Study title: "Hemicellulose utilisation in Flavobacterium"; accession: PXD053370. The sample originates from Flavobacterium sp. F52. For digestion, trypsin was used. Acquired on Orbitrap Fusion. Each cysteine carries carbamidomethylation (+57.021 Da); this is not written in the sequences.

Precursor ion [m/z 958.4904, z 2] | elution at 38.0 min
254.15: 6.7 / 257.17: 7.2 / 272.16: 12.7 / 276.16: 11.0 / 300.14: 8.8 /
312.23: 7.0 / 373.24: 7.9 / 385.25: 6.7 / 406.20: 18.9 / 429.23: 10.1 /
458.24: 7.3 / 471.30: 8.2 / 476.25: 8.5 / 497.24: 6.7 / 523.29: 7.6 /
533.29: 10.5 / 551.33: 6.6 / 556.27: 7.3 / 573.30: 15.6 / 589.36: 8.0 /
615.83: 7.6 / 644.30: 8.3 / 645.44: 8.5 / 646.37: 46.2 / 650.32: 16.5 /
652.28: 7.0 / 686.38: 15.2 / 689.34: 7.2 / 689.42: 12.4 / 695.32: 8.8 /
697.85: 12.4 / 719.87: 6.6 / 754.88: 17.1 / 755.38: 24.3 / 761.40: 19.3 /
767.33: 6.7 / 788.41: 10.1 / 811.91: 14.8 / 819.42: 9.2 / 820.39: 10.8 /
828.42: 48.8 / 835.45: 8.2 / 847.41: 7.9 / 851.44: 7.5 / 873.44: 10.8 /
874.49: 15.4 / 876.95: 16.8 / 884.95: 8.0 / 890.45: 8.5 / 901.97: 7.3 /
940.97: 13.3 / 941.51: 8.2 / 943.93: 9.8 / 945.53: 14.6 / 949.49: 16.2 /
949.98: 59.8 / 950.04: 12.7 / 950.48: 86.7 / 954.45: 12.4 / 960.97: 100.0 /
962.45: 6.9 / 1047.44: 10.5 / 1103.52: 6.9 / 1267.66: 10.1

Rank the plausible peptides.
FLFNQGSYALELKEEK (very strong)

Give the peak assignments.
950.48 prec-NH3++ 13C, 949.98 prec-NH3++, 828.42 y14++, 646.37 y5+, 755.38 y13++ 13C, 754.88 y13++, 650.32 b5+, 949.49 prec-H2O++, 811.91 b14-H2O++, 697.85 y12++, 276.16 y2+, 533.29 y4+, 819.42 y14-H2O++, 941.51 y8-H2O+, 884.95 y15++, 689.34 b6-H2O+